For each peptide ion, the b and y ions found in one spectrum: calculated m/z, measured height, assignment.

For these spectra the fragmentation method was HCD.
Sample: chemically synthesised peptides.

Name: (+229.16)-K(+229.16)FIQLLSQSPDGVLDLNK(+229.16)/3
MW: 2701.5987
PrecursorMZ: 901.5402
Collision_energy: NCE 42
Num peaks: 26
294.2177 50 b1++
367.7519 130 b2++
376.2757 310 y1
424.2939 260 b3++
488.3232 999 b4++
490.3187 200 y2
544.8652 490 b5++
587.4281 160 b1
600.3453 40 y9++
601.4073 200 b6++
603.4027 280 y3
644.9233 110 b7++
708.9526 30 b8++
718.4297 140 y4
734.4965 100 b2
752.4686 10 b9++
831.5137 110 y5
847.5806 90 b3
930.5822 30 y6
975.6392 160 b4
987.6036 110 y7
1088.7233 70 b5
1102.6306 60 y8
1199.6833 30 y9
1201.8073 40 b6
1288.8394 20 b7

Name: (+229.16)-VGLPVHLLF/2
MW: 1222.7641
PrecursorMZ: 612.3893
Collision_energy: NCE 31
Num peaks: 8
416.7657 999 b6++
473.3078 380 b7++
499.3441 90 b3
529.3133 30 y4
529.8498 80 b8++
596.3969 20 b4
695.4653 559 b5
832.5242 50 b6

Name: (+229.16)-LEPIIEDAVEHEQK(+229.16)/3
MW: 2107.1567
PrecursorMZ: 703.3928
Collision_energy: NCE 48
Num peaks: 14
343.2543 509 b1
376.2757 480 y1
385.7216 90 y4++
472.2969 999 b2
504.3343 380 y2
569.3496 380 b3
633.3769 300 y3
682.4337 729 b4
770.4358 90 y4
795.5178 160 b5
899.4784 30 y5
924.5604 40 b6
1039.5873 160 b7
1110.6244 50 b8

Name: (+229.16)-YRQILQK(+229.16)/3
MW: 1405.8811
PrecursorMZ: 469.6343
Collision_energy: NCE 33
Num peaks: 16
252.6708 40 y2++
275.1710 330 b2++
309.2128 50 y3++
339.2003 200 b3++
376.2757 779 y1
393.2336 60 b1
395.7423 110 b4++
452.2843 160 b5++
504.3343 999 y2
516.3136 250 b6++
549.3347 120 b2
617.4184 480 y3
730.5024 120 y4
858.5610 50 y5
903.5613 30 b5
1031.6199 30 b6

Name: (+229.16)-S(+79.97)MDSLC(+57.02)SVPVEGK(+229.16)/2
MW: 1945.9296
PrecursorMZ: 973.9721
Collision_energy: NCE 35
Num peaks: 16
376.2757 220 y1
397.1686 90 b1
433.2972 360 y2
562.3398 190 y3
643.2360 110 b3
661.4082 40 y4
730.2680 20 b4
758.4610 999 y5
843.3521 20 b5
857.5294 80 y6
944.5614 80 y7
1003.3828 20 b6
1104.5920 80 y8
1217.6761 20 y9
1304.7081 60 y10
1550.7756 20 y12

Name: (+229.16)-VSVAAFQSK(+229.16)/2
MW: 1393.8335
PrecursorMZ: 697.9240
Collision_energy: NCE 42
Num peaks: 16
329.2386 789 b1
376.2757 440 y1
416.2707 999 b2
463.3078 569 y2
515.3391 559 b3
586.3762 829 b4
591.3663 350 y3
657.4133 619 b5
738.4348 290 y4
804.4817 210 b6
809.4719 240 y5
880.5090 250 y6
932.5403 120 b7
979.5774 60 y7
1019.5723 30 b8
1066.6094 170 y8

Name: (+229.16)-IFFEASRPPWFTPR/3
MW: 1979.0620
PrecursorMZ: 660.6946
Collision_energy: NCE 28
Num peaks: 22
175.1190 70 y1
272.1717 50 y2
343.2543 190 b1
373.2194 30 y3
450.7400 340 y7++
490.3227 80 b2
520.2878 50 y4
540.8056 999 b7++
572.3065 20 y9++
607.8251 699 y10++
637.3911 80 b3
672.3464 50 y11++
730.8980 90 b10++
745.8806 70 y12++
766.4337 320 b4
803.4199 60 y6
804.4323 120 b11++
819.4148 300 y13++
837.4708 60 b5
854.9561 270 b12++
900.4727 539 y7
903.4825 50 b13++

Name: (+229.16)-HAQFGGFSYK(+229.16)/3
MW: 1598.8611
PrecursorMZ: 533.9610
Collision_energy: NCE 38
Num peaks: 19
219.6367 40 b2++
270.1732 120 y2++
283.6660 539 b3++
357.2003 70 b4++
367.2291 440 b1
376.2757 999 y1
385.7110 190 b5++
414.2217 240 b6++
438.2662 460 b2
539.3391 619 y2
566.3248 559 b3
626.3711 789 y3
713.3932 110 b4
770.4147 80 b5
773.4395 110 y4
827.4362 310 b6
830.4610 140 y5
887.4824 140 y6
1034.5509 60 y7

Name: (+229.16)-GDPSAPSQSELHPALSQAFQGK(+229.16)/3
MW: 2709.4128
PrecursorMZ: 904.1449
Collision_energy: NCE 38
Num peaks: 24
287.1917 34 b1
376.2757 276 y1
402.2186 964 b2
433.2972 413 y2
561.3558 241 y3
586.3034 207 b4
638.3666 69 y10++
657.3405 999 b5
708.4242 310 y4
718.3544 138 b12++
766.8807 34 b13++
779.4613 241 y5
802.3993 34 b14++
841.4253 69 b7
907.5199 103 y6
969.4839 69 b8
994.5519 207 y7
1056.5159 69 b9
1107.6360 103 y8
1178.6731 69 y9
1185.5585 276 b10
1275.7258 413 y10
1298.6426 207 b11
1435.7015 34 b12

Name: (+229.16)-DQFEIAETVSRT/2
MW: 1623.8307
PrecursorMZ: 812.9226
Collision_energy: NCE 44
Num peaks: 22
120.0655 10 y1
276.1666 80 y2
345.1971 999 b1
363.1987 80 y3
462.2671 200 y4
473.2557 559 b2
563.3148 140 y5
620.3242 330 b3
692.3574 20 y6
749.3668 859 b4
753.3935 20 b11++
763.3945 50 y7
862.4508 240 b5
876.4785 60 y8
933.4879 130 b6
1005.5211 30 y9
1062.5305 70 b7
1152.5895 30 y10
1163.5781 30 b8
1262.6466 30 b9
1280.6481 50 y11
1349.6786 20 b10